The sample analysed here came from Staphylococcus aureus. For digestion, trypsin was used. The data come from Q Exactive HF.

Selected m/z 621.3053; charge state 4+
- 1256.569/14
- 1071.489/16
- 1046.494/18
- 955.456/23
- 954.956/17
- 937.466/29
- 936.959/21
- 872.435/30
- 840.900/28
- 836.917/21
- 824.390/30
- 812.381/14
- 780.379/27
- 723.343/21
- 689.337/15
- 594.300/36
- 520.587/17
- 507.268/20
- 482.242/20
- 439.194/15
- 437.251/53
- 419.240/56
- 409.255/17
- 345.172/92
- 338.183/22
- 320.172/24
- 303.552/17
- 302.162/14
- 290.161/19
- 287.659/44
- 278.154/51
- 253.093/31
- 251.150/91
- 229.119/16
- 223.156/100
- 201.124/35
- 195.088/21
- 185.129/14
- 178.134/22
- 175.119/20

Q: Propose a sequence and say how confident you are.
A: HISVHDIDEIRDELAEQGFMK
ID confidence: 99%

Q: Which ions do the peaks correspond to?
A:
- int(LA), 185.129
- int(IS), 201.124
- a2, 223.156
- int(DI), 229.119
- b2, 251.150
- int(HD), 253.093
- y2, 278.154
- b5²⁺, 287.659
- b3-H2O, 320.172
- b3, 338.183
- b6²⁺, 345.172
- a4, 409.255
- b4-H2O, 419.240
- b4, 437.251
- int(SVHD), 439.194
- y4, 482.242
- b13³⁺, 520.587
- b6, 689.337
- b13²⁺, 780.379
- b14²⁺, 836.917
- y14²⁺, 840.900
- b15²⁺, 872.435
- b16²⁺, 936.959
- b16²⁺+i, 937.466
- y16²⁺, 954.956
- y16²⁺+i, 955.456
- b9, 1046.494

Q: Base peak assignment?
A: m/z 223.156 is due to a2, that is, the first 2 residues (HI), charge 1+, minus CO.